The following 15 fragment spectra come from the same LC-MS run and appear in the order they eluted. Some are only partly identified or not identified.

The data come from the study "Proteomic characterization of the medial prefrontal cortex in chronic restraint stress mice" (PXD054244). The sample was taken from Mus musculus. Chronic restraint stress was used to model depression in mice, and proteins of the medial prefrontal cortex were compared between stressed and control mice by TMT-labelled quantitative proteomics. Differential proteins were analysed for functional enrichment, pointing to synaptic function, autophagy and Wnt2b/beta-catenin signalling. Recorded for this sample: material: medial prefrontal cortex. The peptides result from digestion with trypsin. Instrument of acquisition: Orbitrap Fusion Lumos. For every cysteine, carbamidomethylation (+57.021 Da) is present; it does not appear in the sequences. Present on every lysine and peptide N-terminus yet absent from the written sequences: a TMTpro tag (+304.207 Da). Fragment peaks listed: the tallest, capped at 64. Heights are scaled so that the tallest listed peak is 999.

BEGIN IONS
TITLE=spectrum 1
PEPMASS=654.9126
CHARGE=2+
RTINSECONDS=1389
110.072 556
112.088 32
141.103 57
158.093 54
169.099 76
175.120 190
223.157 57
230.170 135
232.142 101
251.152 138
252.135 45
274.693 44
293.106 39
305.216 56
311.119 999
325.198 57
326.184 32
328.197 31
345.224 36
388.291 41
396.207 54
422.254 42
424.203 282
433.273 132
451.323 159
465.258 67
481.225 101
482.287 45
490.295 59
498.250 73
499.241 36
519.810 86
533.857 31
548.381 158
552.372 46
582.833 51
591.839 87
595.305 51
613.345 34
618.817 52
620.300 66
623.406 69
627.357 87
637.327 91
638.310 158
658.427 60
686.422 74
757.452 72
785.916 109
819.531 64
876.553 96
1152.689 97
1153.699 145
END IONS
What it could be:
1. QGPVATK [60%]
2. another sequence or form [40%]
Annotation:
mz,ion
451.32,y(1)
433.27,b(1)
876.55,y(6)
686.42,b(4)
757.45,b(5)
623.41,y(3)
819.53,y(5)
658.43,a(4)
490.30,b(2)
305.22,intact tag
552.37,y(2)

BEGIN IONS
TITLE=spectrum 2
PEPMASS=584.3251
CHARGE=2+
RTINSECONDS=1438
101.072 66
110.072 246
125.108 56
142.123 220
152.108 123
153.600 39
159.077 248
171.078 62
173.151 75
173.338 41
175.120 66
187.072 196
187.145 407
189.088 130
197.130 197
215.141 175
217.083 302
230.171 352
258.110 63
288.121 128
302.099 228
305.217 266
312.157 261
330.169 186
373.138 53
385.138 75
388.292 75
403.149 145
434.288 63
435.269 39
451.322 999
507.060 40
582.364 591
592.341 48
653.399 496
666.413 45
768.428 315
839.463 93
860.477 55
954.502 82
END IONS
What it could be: unidentified

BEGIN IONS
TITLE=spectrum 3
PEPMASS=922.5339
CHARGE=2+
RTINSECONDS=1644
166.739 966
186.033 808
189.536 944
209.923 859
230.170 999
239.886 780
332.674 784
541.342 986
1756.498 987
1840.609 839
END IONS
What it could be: no peptide assigned

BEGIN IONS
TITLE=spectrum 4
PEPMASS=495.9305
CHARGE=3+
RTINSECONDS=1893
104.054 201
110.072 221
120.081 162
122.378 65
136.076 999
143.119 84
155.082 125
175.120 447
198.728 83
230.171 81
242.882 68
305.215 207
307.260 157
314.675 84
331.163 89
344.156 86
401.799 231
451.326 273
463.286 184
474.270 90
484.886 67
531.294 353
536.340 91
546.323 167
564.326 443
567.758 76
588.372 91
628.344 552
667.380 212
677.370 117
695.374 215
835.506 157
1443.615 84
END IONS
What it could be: unassigned

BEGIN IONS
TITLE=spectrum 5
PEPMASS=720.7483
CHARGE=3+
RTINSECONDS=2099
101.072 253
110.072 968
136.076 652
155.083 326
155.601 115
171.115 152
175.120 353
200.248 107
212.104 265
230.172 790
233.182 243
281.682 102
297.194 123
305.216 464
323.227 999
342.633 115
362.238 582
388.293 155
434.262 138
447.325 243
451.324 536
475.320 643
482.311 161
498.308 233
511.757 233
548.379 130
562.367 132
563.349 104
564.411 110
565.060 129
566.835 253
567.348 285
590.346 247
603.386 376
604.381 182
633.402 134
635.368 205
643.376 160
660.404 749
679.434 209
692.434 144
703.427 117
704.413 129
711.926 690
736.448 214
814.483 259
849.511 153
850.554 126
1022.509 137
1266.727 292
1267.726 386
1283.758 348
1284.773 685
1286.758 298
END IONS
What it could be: no reliable match

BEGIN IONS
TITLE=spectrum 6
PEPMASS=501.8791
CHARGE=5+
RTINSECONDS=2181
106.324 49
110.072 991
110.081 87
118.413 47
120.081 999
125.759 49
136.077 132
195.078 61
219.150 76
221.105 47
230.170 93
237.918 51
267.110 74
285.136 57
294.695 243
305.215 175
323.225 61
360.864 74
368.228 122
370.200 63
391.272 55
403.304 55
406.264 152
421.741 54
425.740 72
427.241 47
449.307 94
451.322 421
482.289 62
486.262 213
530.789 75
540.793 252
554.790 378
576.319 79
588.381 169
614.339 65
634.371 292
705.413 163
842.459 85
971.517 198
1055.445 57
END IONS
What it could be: unknown

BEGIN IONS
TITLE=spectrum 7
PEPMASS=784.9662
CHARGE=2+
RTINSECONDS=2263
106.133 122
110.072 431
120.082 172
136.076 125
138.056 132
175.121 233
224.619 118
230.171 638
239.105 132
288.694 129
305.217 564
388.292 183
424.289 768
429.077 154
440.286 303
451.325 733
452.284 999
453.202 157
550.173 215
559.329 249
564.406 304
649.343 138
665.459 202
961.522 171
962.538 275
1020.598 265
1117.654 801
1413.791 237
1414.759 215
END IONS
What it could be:
1. FPPEETLK [80%]
2. another sequence or form [20%]
Annotation:
mz,ion
452.28,b(1)
1117.65,y(7)
424.29,a(1)
451.33,y(1)
305.22,intact tag
564.41,y(2)
1020.60,y(6)
559.33,y(7)^2
665.46,y(3)
120.08,immonium F
453.20,int PPEE

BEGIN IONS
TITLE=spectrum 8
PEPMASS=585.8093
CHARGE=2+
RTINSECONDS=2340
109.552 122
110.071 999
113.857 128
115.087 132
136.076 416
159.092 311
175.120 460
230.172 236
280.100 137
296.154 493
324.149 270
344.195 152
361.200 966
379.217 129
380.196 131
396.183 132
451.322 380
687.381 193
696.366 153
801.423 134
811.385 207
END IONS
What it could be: unassigned

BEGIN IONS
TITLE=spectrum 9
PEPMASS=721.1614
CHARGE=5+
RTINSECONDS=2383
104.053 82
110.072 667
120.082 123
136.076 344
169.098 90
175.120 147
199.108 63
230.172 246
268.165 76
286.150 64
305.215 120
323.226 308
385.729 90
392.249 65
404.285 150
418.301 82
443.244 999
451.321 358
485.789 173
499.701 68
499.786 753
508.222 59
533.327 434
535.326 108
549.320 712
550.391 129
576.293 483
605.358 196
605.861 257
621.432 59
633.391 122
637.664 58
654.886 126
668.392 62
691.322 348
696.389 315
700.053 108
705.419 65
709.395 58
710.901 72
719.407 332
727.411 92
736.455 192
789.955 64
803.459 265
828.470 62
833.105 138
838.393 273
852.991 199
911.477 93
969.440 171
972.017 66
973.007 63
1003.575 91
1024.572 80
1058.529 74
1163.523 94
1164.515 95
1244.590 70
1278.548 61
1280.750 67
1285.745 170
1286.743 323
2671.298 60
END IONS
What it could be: no reliable match

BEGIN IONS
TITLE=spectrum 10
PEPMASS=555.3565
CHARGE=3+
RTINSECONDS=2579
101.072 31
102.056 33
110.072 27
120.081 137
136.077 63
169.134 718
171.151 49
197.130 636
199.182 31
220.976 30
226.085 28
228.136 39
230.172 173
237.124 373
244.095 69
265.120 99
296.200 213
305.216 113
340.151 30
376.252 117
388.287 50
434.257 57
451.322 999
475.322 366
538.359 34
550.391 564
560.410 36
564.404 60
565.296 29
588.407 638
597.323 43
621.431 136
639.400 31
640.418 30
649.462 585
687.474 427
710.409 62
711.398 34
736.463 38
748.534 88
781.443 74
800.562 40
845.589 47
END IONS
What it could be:
1. AVIVLNEGIK [85%]
2. another sequence or form [15%]
Precursor mass error: -3.2 ppm
Protein match: Carboxypeptidase D (Cpd, O89001)
Annotation:
mz,ion
451.32,y(1)
588.41,b(3)
687.47,b(4)
475.32,b(2)
621.43,y(3)
376.25,b(1)
305.22,intact tag
564.40,y(2)
800.56,b(5)
560.41,a(3)
102.06,immonium E

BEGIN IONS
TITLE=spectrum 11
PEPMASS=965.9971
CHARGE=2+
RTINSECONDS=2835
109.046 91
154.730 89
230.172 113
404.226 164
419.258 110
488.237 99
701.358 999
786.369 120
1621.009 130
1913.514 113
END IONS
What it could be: no peptide assigned

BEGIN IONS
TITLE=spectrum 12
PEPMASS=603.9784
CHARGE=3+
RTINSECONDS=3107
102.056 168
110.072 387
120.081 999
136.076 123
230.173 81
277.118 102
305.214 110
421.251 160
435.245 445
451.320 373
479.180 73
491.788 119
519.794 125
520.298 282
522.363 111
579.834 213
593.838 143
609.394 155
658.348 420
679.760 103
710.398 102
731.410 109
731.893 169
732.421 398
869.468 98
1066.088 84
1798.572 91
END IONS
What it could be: no peptide assigned

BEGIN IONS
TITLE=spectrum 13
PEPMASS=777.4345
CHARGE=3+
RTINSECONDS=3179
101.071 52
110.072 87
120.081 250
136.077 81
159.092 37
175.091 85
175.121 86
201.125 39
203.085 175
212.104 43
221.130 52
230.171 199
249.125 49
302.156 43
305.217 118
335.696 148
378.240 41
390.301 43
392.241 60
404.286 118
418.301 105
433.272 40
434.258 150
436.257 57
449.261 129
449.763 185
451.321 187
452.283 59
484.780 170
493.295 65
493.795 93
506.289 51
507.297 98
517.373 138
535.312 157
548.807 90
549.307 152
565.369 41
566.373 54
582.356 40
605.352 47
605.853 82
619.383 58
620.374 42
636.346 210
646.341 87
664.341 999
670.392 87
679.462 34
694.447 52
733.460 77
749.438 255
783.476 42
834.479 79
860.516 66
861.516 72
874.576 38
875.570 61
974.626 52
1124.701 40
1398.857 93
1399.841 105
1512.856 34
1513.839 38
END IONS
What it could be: unknown

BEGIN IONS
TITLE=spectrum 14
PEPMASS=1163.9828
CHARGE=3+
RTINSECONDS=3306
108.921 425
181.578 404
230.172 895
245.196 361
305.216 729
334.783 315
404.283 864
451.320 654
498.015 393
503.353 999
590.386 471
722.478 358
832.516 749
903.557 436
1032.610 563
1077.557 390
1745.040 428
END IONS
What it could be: none found

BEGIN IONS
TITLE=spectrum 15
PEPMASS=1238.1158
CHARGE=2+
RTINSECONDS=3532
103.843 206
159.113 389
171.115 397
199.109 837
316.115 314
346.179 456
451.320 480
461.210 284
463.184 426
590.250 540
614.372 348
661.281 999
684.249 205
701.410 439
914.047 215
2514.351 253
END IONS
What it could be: not identified